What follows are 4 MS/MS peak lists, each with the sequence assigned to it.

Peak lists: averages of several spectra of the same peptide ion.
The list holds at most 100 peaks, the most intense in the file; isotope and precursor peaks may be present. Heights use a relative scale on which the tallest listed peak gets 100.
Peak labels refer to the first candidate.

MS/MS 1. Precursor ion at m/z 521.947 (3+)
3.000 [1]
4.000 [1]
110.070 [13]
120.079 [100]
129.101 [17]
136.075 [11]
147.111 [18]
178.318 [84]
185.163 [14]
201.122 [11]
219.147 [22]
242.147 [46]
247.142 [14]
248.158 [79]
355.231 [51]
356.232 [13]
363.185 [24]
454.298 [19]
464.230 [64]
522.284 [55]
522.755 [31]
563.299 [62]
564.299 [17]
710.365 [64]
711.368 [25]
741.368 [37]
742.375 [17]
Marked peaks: 120.079 = imm(F); 129.101 = y1-H2O; 147.111 = y1; 201.122 = internal VT; 219.147 = internal FV-CO; 242.147 = b2; 247.142 = internal FV; 248.158 = y2; 355.231 = b3; 356.232 = b3 iso1; 363.185 = y3; 454.298 = b4; 464.230 = y4; 563.299 = y5; 564.299 = y5 iso1; 710.365 = y6; 711.368 = y6 iso1; 741.368 = b7; 742.375 = b7 iso1
Top candidate: IQLVGDDLFVTN[Deamidated]TK
Estimated probability: 0.99
Protein match: Enolase (eno, P0A6P9)

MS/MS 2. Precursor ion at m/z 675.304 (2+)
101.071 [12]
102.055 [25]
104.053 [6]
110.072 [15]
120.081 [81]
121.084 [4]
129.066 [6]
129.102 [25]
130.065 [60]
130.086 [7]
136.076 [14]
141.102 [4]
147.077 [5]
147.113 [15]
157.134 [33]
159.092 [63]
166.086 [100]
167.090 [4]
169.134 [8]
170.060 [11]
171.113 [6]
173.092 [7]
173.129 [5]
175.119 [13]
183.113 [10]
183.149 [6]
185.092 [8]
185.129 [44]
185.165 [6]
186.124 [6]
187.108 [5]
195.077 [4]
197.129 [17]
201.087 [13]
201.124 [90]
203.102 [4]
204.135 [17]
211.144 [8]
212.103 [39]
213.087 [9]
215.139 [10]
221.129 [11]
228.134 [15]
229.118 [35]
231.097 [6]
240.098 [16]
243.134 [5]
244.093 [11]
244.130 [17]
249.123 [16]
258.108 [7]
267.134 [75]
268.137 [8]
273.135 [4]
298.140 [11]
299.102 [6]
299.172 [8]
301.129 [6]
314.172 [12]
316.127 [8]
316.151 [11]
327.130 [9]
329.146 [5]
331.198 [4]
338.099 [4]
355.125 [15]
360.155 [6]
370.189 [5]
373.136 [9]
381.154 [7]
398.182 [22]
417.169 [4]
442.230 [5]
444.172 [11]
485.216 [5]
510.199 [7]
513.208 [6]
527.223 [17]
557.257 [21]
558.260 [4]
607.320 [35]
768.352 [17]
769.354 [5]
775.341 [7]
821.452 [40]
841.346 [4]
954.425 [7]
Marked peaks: 101.071 = imm(Q); 102.055 = imm(E); 120.081 = imm(F); 121.084 = imm(F) iso1; 157.134 = a2; 159.092 = imm(W); 166.086 = y1; 167.090 = y1 iso1; 185.129 = b2; 249.123 = y2-H2O; 267.134 = y2; 268.137 = y2 iso1; 314.172 = b3; 327.130 = internal DPN; 329.146 = internal AEQ; 355.125 = internal EQD-H2O; 373.136 = internal EQD; 398.182 = internal PNW; 442.230 = b4; 444.172 = internal AEQD; 513.208 = internal DPNW; 527.223 = internal PNWE; 557.257 = b5; 558.260 = b5 iso1; 768.352 = b7; 769.354 = b7 iso1; 775.341 = y6-H2O; 954.425 = b8
Top candidate: IAEQDPNWETF
Estimated probability: 0.99
Protein match: Methyl-accepting chemotaxis protein II (tar, P07017)

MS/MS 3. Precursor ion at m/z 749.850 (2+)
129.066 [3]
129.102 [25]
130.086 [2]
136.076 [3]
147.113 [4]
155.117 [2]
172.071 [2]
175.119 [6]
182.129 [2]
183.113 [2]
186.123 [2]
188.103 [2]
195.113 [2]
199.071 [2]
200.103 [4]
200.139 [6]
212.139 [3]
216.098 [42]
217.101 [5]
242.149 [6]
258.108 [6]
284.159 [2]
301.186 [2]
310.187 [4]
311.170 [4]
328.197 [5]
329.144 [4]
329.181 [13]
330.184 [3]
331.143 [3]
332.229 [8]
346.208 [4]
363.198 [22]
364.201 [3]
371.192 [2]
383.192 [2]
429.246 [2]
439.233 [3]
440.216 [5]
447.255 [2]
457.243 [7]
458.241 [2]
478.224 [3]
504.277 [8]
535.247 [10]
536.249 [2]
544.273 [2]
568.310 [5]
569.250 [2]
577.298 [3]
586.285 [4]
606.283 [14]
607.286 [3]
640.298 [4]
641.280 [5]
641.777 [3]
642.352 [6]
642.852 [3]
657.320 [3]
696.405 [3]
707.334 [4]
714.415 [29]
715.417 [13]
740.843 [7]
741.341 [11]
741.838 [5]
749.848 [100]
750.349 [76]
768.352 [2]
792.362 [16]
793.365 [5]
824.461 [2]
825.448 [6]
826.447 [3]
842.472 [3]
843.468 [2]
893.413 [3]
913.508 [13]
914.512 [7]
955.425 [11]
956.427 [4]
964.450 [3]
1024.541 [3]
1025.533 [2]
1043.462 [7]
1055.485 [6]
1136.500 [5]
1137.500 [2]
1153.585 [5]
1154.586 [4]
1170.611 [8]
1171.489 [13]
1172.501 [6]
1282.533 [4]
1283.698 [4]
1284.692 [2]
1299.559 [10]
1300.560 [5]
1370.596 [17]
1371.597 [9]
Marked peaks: 129.066 = internal AG; 136.076 = imm(Y); 175.119 = y1; 182.129 = b2-H2O; 183.113 = b2-NH3; 200.103 = internal AQ; 200.139 = b2; 258.108 = internal QE; 310.187 = b3-H2O; 311.170 = b3-NH3; 328.197 = b3; 329.144 = internal AQE; 363.198 = y3; 364.201 = y3 iso1; 429.246 = a4; 439.233 = b4-H2O; 440.216 = b4-NH3; 457.243 = b4; 458.241 = b4 iso1; 478.224 = y4; 535.247 = y5; 536.249 = y5 iso1; 544.273 = b5; 606.283 = y6; 607.286 = y6 iso1; 641.280 = y11-H2O(2+); 641.777 = y11-H2O(2+) iso1; 707.334 = b6; 740.843 = precursor-H2O(2+); 741.341 = precursor-NH3(2+); 741.838 = precursor-NH3(2+) iso1; 749.848 = precursor(2+); 750.349 = precursor(2+) iso1; 792.362 = y7; 793.365 = y7 iso1; 893.413 = b7; 955.425 = y8; 956.427 = y8 iso1; 964.450 = b8; 1136.500 = b10; 1137.500 = b10 iso1; 1171.489 = y10; 1172.501 = y10 iso1; 1282.533 = y11-NH3; 1299.559 = y11; 1300.560 = y11 iso1; 1370.596 = y12; 1371.597 = y12 iso1
Top candidate: KAQESYWAGN[Deamidated]STR
Estimated probability: 0.99
Protein match: 5-methyltetrahydropteroyltriglutamate--homocysteine methyltransferase (metE, P25665)

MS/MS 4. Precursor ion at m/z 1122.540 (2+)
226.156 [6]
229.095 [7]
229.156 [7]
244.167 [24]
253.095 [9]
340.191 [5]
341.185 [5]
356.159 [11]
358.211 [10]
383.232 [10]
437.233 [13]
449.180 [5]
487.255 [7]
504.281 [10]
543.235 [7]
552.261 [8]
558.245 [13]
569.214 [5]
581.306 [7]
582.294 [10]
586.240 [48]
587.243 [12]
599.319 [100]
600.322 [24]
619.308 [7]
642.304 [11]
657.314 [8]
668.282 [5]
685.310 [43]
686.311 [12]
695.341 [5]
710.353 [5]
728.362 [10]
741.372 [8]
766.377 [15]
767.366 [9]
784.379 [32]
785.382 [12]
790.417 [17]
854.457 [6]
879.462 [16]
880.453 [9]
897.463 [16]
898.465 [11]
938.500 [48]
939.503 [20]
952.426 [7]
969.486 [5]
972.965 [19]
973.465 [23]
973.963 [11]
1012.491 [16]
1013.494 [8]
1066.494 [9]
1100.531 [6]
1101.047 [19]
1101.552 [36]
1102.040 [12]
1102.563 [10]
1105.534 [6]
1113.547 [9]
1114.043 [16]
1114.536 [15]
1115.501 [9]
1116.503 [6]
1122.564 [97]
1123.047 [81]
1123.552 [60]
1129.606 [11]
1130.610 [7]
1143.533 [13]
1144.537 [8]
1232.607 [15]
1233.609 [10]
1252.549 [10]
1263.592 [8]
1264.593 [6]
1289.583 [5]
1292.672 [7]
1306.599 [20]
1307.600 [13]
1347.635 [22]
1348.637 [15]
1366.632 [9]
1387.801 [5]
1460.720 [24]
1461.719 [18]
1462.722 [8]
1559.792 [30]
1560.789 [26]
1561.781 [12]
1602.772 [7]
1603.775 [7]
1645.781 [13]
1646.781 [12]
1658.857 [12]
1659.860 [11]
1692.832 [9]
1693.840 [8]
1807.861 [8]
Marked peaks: 358.211 = y3-H2O; 437.233 = b3; 487.255 = y4-NH3; 504.281 = y4; 552.261 = b4; 558.245 = b9(2+); 619.308 = y5; 766.377 = y6; 879.462 = y7; 880.453 = y7 iso1; 952.426 = b8; 972.965 = y16(2+); 973.465 = y16(2+) iso1; 973.963 = y16(2+) iso2; 1113.547 = precursor-H2O(2+); 1114.043 = precursor-NH3(2+); 1114.536 = precursor-NH3(2+) iso1; 1129.606 = y9; 1130.610 = y9 iso1; 1252.549 = b10; 1292.672 = y10; 1692.832 = y14; 1693.840 = y14 iso1; 1807.861 = y15
Top candidate: IWHDGDDLYHIIFDQQTK
Estimated probability: 0.99
Protein match: tRNA/tmRNA (uracil-C(5))-methyltransferase (trmA, P23003)

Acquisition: The sample originates from Escherichia coli. The method of fragmentation was HCD.